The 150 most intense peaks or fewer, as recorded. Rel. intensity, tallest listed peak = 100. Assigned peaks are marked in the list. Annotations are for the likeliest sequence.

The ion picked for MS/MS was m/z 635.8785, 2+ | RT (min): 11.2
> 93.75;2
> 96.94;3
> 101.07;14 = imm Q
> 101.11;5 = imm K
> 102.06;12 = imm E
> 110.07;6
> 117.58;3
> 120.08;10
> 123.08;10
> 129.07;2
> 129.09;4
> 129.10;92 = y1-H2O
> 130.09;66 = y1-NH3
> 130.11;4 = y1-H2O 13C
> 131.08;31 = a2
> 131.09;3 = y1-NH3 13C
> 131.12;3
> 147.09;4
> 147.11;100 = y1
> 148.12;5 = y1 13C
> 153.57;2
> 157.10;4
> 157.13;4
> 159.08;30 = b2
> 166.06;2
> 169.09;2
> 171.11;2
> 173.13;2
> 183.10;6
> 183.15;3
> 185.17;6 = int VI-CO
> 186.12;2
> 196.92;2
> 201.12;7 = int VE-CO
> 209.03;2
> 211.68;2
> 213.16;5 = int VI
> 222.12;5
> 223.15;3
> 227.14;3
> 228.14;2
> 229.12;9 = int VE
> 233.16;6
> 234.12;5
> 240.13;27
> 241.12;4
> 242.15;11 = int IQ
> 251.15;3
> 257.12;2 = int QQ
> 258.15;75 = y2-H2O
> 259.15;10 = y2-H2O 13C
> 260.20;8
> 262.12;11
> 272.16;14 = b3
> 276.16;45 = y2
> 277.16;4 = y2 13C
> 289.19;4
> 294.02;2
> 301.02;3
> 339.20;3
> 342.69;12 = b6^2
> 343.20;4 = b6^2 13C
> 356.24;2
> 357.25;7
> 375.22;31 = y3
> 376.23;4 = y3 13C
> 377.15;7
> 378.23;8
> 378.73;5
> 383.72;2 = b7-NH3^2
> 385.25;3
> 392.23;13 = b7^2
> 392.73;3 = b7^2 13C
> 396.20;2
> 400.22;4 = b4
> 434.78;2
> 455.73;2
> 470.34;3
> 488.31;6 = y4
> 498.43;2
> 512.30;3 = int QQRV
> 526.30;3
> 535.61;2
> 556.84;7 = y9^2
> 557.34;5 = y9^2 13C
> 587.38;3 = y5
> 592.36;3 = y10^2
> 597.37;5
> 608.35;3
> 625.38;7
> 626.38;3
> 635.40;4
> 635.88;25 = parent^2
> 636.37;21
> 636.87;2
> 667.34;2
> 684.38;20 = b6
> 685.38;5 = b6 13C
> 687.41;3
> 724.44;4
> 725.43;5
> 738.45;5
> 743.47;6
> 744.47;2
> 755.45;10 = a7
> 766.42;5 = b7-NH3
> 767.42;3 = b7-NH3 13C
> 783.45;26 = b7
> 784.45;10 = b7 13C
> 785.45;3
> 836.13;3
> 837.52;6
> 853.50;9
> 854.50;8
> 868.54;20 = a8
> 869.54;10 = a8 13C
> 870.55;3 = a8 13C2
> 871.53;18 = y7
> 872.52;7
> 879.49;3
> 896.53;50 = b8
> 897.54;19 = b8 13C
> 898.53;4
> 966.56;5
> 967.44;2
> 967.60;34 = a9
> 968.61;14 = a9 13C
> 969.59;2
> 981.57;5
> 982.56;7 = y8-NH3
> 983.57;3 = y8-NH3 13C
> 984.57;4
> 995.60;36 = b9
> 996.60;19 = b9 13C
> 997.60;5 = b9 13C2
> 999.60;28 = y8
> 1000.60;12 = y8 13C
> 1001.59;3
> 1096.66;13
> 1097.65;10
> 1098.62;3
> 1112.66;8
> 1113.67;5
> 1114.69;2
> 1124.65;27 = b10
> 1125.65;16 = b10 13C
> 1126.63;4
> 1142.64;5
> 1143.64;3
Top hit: SAIQQRVIVEK [99%]
Calculated mass: 1269.7405 Da
Precursor mass error: +1.5 ppm
Cleavages seen: 9 of 10
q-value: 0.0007
Protein: ATP synthase gamma chain (atpG, A0A0K2G6Y5)
Position in protein: 177-187
Organism: Nitrospira moscoviensis
Precursor neutral mass: 1269.742 Da

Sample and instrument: The material is from Nitrospira moscoviensis. Sample details: strain: M-1; genome: NZ_CP011801.1; material: cells; medium: NOB mineral salts medium with nitrite; setting: membrane bioreactor, steady state; extract: membrane protein fraction (DDM solubilised). Proteins were digested with trypsin. Spectrometer: Q Exactive.